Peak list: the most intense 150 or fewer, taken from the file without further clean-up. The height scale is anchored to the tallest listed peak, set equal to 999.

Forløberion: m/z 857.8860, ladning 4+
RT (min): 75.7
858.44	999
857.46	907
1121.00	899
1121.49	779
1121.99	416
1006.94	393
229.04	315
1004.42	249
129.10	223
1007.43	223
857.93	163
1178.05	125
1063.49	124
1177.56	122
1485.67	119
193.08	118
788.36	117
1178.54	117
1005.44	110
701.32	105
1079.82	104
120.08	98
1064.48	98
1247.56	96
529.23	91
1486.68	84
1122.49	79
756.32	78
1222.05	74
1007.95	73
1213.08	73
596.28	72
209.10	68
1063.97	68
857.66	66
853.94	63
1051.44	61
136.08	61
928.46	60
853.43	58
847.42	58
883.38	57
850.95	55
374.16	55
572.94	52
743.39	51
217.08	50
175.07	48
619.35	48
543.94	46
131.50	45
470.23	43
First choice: KLAEEEDLFDSAHPEEGDLDLASESTAHAQSS
Certainty: strong
PTMs: none | Theoretical neutral mass: 3427.5175 Da | Precursor error: -0.8 ppm | Bond coverage: 11 of 31 | Measured neutral mass: 3427.515 Da
Peak assignments: immonium F at 120.08, y2-H2O at 175.07, y2 at 193.08, int AH at 209.10, int SE at 217.08, y5 at 529.23, y7 at 701.32, y8 at 788.36, b8 at 928.46, y10 at 1004.42, b18(2+) at 1006.94, b19(2+) at 1063.49, b20(2+) at 1121.00, b21(2+) at 1177.56, b21(2+) iso1 at 1178.05, b21(2+) iso2 at 1178.54, b22(2+) at 1213.08, b23-H2O(2+) at 1247.56, b13 at 1485.67, b13 iso1 at 1486.68

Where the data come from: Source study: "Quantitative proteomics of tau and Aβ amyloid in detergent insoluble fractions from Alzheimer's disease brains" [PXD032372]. Source species: Homo sapiens. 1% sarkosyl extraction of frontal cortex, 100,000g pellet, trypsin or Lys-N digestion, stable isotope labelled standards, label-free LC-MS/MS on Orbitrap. Protease: Lys-N. Peptides were fragmented with HCD and the spectra were recorded on Orbitrap Eclipse.